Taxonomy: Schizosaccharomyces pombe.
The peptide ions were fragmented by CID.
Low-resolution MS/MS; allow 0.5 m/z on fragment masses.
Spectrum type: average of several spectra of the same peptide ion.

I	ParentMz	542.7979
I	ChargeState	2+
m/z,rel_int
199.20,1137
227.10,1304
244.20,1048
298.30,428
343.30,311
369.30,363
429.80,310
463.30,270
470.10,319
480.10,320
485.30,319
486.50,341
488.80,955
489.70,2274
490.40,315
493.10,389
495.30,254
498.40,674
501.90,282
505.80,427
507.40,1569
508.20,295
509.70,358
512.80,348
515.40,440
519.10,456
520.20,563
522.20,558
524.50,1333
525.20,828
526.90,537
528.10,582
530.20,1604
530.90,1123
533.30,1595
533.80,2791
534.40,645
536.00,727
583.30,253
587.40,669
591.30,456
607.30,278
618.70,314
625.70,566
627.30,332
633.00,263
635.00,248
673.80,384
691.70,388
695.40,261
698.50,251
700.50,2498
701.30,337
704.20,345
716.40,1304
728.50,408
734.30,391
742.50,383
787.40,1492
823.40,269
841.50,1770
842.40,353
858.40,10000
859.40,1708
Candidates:
1) IIAAEEDVPK [secure]
PTMs: none
Chemical formula: C48H81N11O17
Monoisotopic mass: 1083.5812 Da
Cleavages seen: 7 of 9
From protein: Small ribosomal subunit protein uS9m (mrps9, O14006)
Location: 65-74
Protein's organism: Schizosaccharomyces pombe
Residues the ladder does not order: P9-K10
Annotated peaks:
a2: 199.20
b2 or y2-NH3: 227.10
y2: 244.20
b3: 298.30
y3: 343.30
b4: 369.30
b5: 498.40
p-H2O++: 533.80
y5: 587.40
b6: 627.30
y6: 716.40
b7: 742.50
y7: 787.40
b8-H2O: 823.40
b8: 841.50
b8 13C: 842.40
y8: 858.40
y8 13C: 859.40